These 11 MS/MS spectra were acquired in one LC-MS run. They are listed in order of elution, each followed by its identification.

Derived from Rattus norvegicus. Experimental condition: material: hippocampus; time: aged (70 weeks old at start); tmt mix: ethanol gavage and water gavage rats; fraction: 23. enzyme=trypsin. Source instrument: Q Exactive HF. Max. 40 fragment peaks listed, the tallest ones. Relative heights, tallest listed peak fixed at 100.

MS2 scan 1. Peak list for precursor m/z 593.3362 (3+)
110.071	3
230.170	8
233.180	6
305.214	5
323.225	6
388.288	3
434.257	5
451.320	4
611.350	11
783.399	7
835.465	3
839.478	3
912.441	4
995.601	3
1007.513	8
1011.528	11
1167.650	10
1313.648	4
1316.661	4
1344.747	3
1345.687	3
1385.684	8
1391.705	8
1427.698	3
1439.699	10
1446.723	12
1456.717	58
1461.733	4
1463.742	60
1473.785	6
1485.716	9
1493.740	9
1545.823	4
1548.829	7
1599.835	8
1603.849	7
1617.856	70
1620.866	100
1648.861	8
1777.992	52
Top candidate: [TMTpro]-EK[TMTpro]EGDC[Carbamidomethyl]K[TMTpro]
Confidence: fairly confident
Chemical formula: C57[13C]21H131N13[15N]6O24S | Mass error: +0.3 ppm | Residues whose order the peaks leave open: G4-D5
Ions assigned:
110.071	3	n/a
230.170	8	n/a
233.180	6	n/a
305.214	5	tag ion
323.225	6	n/a
388.288	3	n/a
434.257	5	b1+
451.320	4	y1+
611.350	11	y2+
783.399	7	y4+
835.465	3	n/a
839.478	3	n/a
912.441	4	y5+
995.601	3	b3+
1007.513	8	n/a
1011.528	11	n/a
1167.650	10	b5+
1313.648	4	n/a
1316.661	4	n/a
1344.747	3	y6+
1345.687	3	n/a
1385.684	8	n/a
1391.705	8	n/a
1427.698	3	n/a
1439.699	10	n/a
1446.723	12	n/a
1456.717	58	n/a
1461.733	4	n/a
1463.742	60	n/a
1473.785	6	n/a
1485.716	9	n/a
1493.740	9	n/a
1545.823	4	n/a
1548.829	7	n/a
1599.835	8	n/a
1603.849	7	n/a
1617.856	70	n/a
1620.866	100	n/a
1648.861	8	n/a
1777.992	52	parent+

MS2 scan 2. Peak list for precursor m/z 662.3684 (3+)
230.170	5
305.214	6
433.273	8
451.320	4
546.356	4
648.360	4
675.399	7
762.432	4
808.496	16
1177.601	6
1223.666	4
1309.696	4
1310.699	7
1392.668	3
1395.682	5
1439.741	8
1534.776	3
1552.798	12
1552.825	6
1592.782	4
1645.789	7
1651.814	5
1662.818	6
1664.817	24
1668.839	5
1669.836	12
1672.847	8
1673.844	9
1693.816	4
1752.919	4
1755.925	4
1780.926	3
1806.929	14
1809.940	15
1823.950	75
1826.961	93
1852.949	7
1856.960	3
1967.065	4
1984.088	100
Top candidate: [TMTpro]-QLESAQTDSNRK[TMTpro]
Confidence: confident
Chemical formula: C70[13C]14H143N21[15N]4O29 | Mass error: -0.0 ppm | Residues whose order the peaks leave open: A5-D8, S9-R11
Ions assigned:
230.170	5	n/a
305.214	6	tag ion
433.273	8	b1+
451.320	4	y1+
546.356	4	b2+
648.360	4	n/a
675.399	7	b3+
762.432	4	b4+
808.496	16	y4+
1177.601	6	b8+
1223.666	4	y8+
1309.696	4	n/a
1310.699	7	y9+
1392.668	3	n/a
1395.682	5	n/a
1439.741	8	y10+
1534.776	3	b11+
1552.798	12	n/a
1552.825	6	y11+
1592.782	4	n/a
1645.789	7	n/a
1651.814	5	n/a
1662.818	6	n/a
1664.817	24	n/a
1668.839	5	n/a
1669.836	12	n/a
1672.847	8	n/a
1673.844	9	n/a
1693.816	4	n/a
1752.919	4	n/a
1755.925	4	n/a
1780.926	3	n/a
1806.929	14	n/a
1809.940	15	n/a
1823.950	75	n/a
1826.961	93	n/a
1852.949	7	n/a
1856.960	3	n/a
1967.065	4	n/a
1984.088	100	n/a

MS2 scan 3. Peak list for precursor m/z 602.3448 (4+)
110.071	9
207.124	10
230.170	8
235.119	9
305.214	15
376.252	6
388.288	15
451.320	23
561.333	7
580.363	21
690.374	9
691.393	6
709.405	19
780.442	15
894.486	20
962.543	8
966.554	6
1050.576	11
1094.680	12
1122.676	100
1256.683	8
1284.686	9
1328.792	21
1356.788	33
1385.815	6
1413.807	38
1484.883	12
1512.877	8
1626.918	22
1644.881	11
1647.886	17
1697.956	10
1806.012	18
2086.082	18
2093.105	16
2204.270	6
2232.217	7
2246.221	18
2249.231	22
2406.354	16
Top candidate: [TMTpro]-AGQEK[TMTpro]PHGVNAEEK[TMTpro]
Confidence: confident
Chemical formula: C86[13C]21H175N23[15N]6O32 | Mass error: +0.7 ppm | Residues whose order the peaks leave open: G2-Q3, P6-H7
Ions assigned:
110.071	9	immonium H
207.124	10	internal-PH-CO
230.170	8	n/a
235.119	9	internal-PH
305.214	15	tag ion
376.252	6	b1+
388.288	15	n/a
451.320	23	y1+
561.333	7	b3+
580.363	21	y2+
690.374	9	b4+
691.393	6	y3-H2O+
709.405	19	y3+
780.442	15	y4+
894.486	20	y5+
962.543	8	n/a
966.554	6	n/a
1050.576	11	y7+
1094.680	12	a5+
1122.676	100	b5+
1256.683	8	n/a
1284.686	9	y9+
1328.792	21	a7+
1356.788	33	b7+
1385.815	6	a8+
1413.807	38	b8+
1484.883	12	a9+
1512.877	8	b9+
1626.918	22	b10+
1644.881	11	n/a
1647.886	17	n/a
1697.956	10	b11+
1806.012	18	n/a
2086.082	18	n/a
2093.105	16	n/a
2204.270	6	n/a
2232.217	7	n/a
2246.221	18	n/a
2249.231	22	n/a
2406.354	16	parent+

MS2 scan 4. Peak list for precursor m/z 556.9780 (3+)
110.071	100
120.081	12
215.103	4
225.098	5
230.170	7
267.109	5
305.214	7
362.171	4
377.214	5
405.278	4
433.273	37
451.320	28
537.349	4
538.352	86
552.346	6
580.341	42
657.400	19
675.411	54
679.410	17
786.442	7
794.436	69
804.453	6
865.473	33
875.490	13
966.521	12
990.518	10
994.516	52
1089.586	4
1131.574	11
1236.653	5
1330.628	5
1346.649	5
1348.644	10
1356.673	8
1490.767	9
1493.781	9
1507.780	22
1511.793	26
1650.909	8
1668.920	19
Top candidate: [TMTpro]-QFVDAEHSK[TMTpro]
Confidence: confident
Chemical formula: C62[13C]14H119N15[15N]4O22 | Mass error: -0.4 ppm | Residues whose order the peaks leave open: none
Ions assigned:
110.071	100	immonium H
120.081	12	immonium F
215.103	4	internal-VD
225.098	5	internal-HS
230.170	7	n/a
267.109	5	internal-EH
305.214	7	tag ion
362.171	4	internal-FVD
377.214	5	n/a
405.278	4	a1+
433.273	37	b1+
451.320	28	y1+
537.349	4	n/a
538.352	86	y2+
552.346	6	a2+
580.341	42	b2+
657.400	19	y3-H2O+
675.411	54	y3+
679.410	17	b3+
786.442	7	y4-H2O+
794.436	69	b4+
804.453	6	y4+
865.473	33	b5+
875.490	13	y5+
966.521	12	a6+
990.518	10	y6+
994.516	52	b6+
1089.586	4	y7+
1131.574	11	b7+
1236.653	5	y8+
1330.628	5	n/a
1346.649	5	n/a
1348.644	10	n/a
1356.673	8	n/a
1490.767	9	n/a
1493.781	9	n/a
1507.780	22	n/a
1511.793	26	n/a
1650.909	8	n/a
1668.920	19	parent+

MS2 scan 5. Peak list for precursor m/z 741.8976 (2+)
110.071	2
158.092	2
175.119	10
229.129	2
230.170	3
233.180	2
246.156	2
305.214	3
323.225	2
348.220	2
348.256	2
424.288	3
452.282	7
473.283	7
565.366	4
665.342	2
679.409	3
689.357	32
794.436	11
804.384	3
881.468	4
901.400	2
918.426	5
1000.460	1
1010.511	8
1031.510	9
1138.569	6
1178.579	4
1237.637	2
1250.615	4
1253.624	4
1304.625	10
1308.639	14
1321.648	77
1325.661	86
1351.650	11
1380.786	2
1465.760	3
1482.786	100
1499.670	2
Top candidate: [TMTpro]-FLNDSEQVAR
Confidence: confident
Chemical formula: C58[13C]7H104N16[15N]2O21 | Mass error: +0.5 ppm | Residues whose order the peaks leave open: none
Ions assigned:
110.071	2	n/a
158.092	2	y1-NH3+
175.119	10	y1+
229.129	2	y2-NH3+
230.170	3	n/a
233.180	2	n/a
246.156	2	y2+
305.214	3	tag ion
323.225	2	n/a
348.220	2	n/a
348.256	2	n/a
424.288	3	a1+
452.282	7	b1+
473.283	7	y4+
565.366	4	b2+
665.342	2	n/a
679.409	3	b3+
689.357	32	y6+
794.436	11	b4+
804.384	3	y7+
881.468	4	b5+
901.400	2	y8-NH3+
918.426	5	y8+
1000.460	1	n/a
1010.511	8	b6+
1031.510	9	y9+
1138.569	6	b7+
1178.579	4	n/a
1237.637	2	b8+
1250.615	4	n/a
1253.624	4	n/a
1304.625	10	n/a
1308.639	14	n/a
1321.648	77	n/a
1325.661	86	n/a
1351.650	11	n/a
1380.786	2	n/a
1465.760	3	n/a
1482.786	100	parent+
1499.670	2	n/a

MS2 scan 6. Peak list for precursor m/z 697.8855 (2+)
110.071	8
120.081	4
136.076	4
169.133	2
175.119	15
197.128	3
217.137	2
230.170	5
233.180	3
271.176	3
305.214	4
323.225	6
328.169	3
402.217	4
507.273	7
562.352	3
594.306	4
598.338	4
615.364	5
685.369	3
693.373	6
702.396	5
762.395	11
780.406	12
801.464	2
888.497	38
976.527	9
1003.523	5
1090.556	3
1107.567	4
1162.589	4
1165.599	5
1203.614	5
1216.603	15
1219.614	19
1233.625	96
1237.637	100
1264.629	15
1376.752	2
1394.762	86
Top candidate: [TMTpro]-SDSVSPVMIR
Confidence: confident
Chemical formula: C53[13C]7H104N14[15N]2O19S | Mass error: +0.3 ppm | Residues whose order the peaks leave open: P6-V7
Ions assigned:
110.071	8	n/a
120.081	4	n/a
136.076	4	n/a
169.133	2	n/a
175.119	15	y1+
197.128	3	n/a
217.137	2	n/a
230.170	5	n/a
233.180	3	n/a
271.176	3	y2-NH3+
305.214	4	tag ion
323.225	6	n/a
328.169	3	internal-PVM
402.217	4	y3-NH3+
507.273	7	b2+
562.352	3	n/a
594.306	4	b3+
598.338	4	y5-NH3+
615.364	5	y5+
685.369	3	y6-NH3+
693.373	6	b4+
702.396	5	y6+
762.395	11	b5-H2O+
780.406	12	b5+
801.464	2	y7+
888.497	38	y8+
976.527	9	b7+
1003.523	5	y9+
1090.556	3	n/a
1107.567	4	b8+
1162.589	4	n/a
1165.599	5	n/a
1203.614	5	n/a
1216.603	15	n/a
1219.614	19	n/a
1233.625	96	n/a
1237.637	100	n/a
1264.629	15	n/a
1376.752	2	n/a
1394.762	86	parent+

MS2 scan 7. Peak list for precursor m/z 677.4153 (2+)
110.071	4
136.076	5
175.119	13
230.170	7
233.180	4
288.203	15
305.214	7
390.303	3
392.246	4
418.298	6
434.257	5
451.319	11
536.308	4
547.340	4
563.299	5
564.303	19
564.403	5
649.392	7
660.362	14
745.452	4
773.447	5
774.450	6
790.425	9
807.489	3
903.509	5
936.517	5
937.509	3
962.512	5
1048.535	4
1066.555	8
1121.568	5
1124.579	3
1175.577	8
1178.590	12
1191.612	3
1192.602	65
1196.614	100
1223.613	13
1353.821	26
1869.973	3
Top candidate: [TMTpro]-LEGADIK[TMTpro]
Confidence: fairly confident
Chemical formula: C48[13C]14H106N10[15N]4O18 | Mass error: -0.0 ppm | Residues whose order the peaks leave open: G3-D5
Ions assigned:
110.071	4	n/a
136.076	5	n/a
175.119	13	n/a
230.170	7	n/a
233.180	4	n/a
288.203	15	n/a
305.214	7	tag ion
390.303	3	a1+
392.246	4	n/a
418.298	6	b1+
434.257	5	n/a
451.319	11	y1+
536.308	4	n/a
547.340	4	b2+
563.299	5	n/a
564.303	19	n/a
564.403	5	y2+
649.392	7	n/a
660.362	14	n/a
745.452	4	n/a
773.447	5	n/a
774.450	6	n/a
790.425	9	b5+
807.489	3	y5+
903.509	5	b6+
936.517	5	n/a
937.509	3	n/a
962.512	5	n/a
1048.535	4	n/a
1066.555	8	n/a
1121.568	5	n/a
1124.579	3	n/a
1175.577	8	n/a
1178.590	12	n/a
1191.612	3	n/a
1192.602	65	n/a
1196.614	100	n/a
1223.613	13	n/a
1353.821	26	parent+
1869.973	3	n/a

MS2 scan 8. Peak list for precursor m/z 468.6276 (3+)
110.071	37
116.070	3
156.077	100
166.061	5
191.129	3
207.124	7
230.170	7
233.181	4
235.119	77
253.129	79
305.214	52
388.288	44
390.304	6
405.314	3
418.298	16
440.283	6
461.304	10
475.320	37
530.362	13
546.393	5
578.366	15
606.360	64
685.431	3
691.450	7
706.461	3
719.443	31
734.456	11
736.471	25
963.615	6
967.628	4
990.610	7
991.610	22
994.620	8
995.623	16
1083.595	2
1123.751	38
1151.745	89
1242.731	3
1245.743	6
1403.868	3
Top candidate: [TMTpro]-LGPFLLNAVR
Confidence: fairly confident
Chemical formula: C60[13C]7H111N15[15N]2O15 | Mass error: -0.8 ppm | Residues whose order the peaks leave open: P3-F4, L5-R10
Ions assigned:
110.071	37	n/a
116.070	3	n/a
156.077	100	n/a
166.061	5	n/a
191.129	3	n/a
207.124	7	n/a
230.170	7	n/a
233.181	4	n/a
235.119	77	n/a
253.129	79	n/a
305.214	52	tag ion
388.288	44	n/a
390.304	6	a1+
405.314	3	n/a
418.298	16	b1+
440.283	6	n/a
461.304	10	n/a
475.320	37	b2+
530.362	13	n/a
546.393	5	n/a
578.366	15	n/a
606.360	64	n/a
685.431	3	y6+
691.450	7	a4+
706.461	3	n/a
719.443	31	b4+
734.456	11	n/a
736.471	25	n/a
963.615	6	n/a
967.628	4	n/a
990.610	7	n/a
991.610	22	n/a
994.620	8	n/a
995.623	16	n/a
1083.595	2	n/a
1123.751	38	n/a
1151.745	89	n/a
1242.731	3	n/a
1245.743	6	n/a
1403.868	3	parent+

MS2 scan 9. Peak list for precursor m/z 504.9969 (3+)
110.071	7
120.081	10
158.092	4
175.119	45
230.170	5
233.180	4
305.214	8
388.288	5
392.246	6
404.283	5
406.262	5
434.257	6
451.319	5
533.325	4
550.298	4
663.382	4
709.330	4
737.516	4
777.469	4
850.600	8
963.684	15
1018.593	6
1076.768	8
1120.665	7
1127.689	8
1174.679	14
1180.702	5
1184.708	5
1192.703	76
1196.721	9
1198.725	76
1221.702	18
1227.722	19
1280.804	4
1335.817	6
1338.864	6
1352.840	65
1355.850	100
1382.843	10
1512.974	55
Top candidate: [TMTpro]-K[TMTpro]LLLFDR
Confidence: confident
Chemical formula: C59[13C]14H123N13[15N]4O16 | Mass error: +0.3 ppm | Residues whose order the peaks leave open: F5-D6
Ions assigned:
110.071	7	n/a
120.081	10	immonium F
158.092	4	y1-NH3+
175.119	45	y1+
230.170	5	n/a
233.180	4	n/a
305.214	8	tag ion
388.288	5	n/a
392.246	6	n/a
404.283	5	n/a
406.262	5	n/a
434.257	6	n/a
451.319	5	n/a
533.325	4	n/a
550.298	4	y4+
663.382	4	y5+
709.330	4	n/a
737.516	4	b1+
777.469	4	n/a
850.600	8	b2+
963.684	15	b3+
1018.593	6	n/a
1076.768	8	b4+
1120.665	7	n/a
1127.689	8	n/a
1174.679	14	n/a
1180.702	5	n/a
1184.708	5	n/a
1192.703	76	n/a
1196.721	9	n/a
1198.725	76	n/a
1221.702	18	n/a
1227.722	19	n/a
1280.804	4	n/a
1335.817	6	n/a
1338.864	6	b6+
1352.840	65	n/a
1355.850	100	n/a
1382.843	10	n/a
1512.974	55	parent+

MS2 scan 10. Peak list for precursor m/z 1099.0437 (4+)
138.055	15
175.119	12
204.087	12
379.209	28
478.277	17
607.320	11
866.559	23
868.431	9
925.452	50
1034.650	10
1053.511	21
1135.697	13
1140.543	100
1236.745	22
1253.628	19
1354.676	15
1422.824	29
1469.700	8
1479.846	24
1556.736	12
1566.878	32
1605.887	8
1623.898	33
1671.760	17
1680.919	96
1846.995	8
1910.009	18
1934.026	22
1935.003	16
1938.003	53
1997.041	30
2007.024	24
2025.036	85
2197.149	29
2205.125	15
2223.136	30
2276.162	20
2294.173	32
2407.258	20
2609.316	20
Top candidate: [TMTpro]-EK[TMTpro]PATTWGSGGPC[Carbamidomethyl]SPTALSDIDSDTISQGNFEVGFR
Confidence: fairly confident
Chemical formula: C178[13C]14H296N46[15N]4O65S | Mass error: -0.2 ppm | Residues whose order the peaks leave open: E1-K2, P3-A4, P12-C13, P15-T16, S19-D20, N30-F31, G34-F35
Ions assigned:
138.055	15	n/a
175.119	12	y1+
204.087	12	n/a
379.209	28	y3+
478.277	17	y4+
607.320	11	y5+
866.559	23	b2+
868.431	9	y7+
925.452	50	y8+
1034.650	10	b4+
1053.511	21	y9+
1135.697	13	b5+
1140.543	100	y10+
1236.745	22	b6+
1253.628	19	y11+
1354.676	15	y12+
1422.824	29	b7+
1469.700	8	y13+
1479.846	24	b8+
1556.736	12	y14+
1566.878	32	b9+
1605.887	8	b10-H2O+
1623.898	33	b10+
1671.760	17	y15+
1680.919	96	b11+
1846.995	8	n/a
1910.009	18	a13+
1934.026	22	n/a
1935.003	16	n/a
1938.003	53	b13+
1997.041	30	a14+
2007.024	24	b14-H2O+
2025.036	85	b14+
2197.149	29	n/a
2205.125	15	b16-H2O+
2223.136	30	b16+
2276.162	20	b17-H2O+
2294.173	32	b17+
2407.258	20	b18+
2609.316	20	b20+

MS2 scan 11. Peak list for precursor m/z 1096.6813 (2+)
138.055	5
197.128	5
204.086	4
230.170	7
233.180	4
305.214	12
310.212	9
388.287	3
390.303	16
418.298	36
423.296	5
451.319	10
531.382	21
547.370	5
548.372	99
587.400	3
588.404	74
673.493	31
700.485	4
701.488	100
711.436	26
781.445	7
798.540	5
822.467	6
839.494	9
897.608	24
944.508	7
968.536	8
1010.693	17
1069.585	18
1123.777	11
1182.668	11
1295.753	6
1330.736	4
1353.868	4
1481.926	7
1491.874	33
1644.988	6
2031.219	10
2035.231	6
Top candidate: [TMTpro]-ILGIPVIITEQYPK[TMTpro]
Confidence: confident
Chemical formula: C92[13C]14H176N18[15N]4O26 | Mass error: +0.1 ppm | Residues whose order the peaks leave open: none
Ions assigned:
138.055	5	n/a
197.128	5	internal-PV
204.086	4	n/a
230.170	7	n/a
233.180	4	n/a
305.214	12	tag ion
310.212	9	internal-IPV
388.287	3	n/a
390.303	16	a1+
418.298	36	b1+
423.296	5	internal-IPVI
451.319	10	y1+
531.382	21	b2+
547.370	5	n/a
548.372	99	y2+
587.400	3	n/a
588.404	74	b3+
673.493	31	a4+
700.485	4	n/a
701.488	100	b4+
711.436	26	y3+
781.445	7	n/a
798.540	5	b5+
822.467	6	y4-NH3+
839.494	9	y4+
897.608	24	b6+
944.508	7	n/a
968.536	8	y5+
1010.693	17	b7+
1069.585	18	y6+
1123.777	11	b8+
1182.668	11	y7+
1295.753	6	y8+
1330.736	4	n/a
1353.868	4	b10+
1481.926	7	b11+
1491.874	33	y10+
1644.988	6	b12+
2031.219	10	n/a
2035.231	6	n/a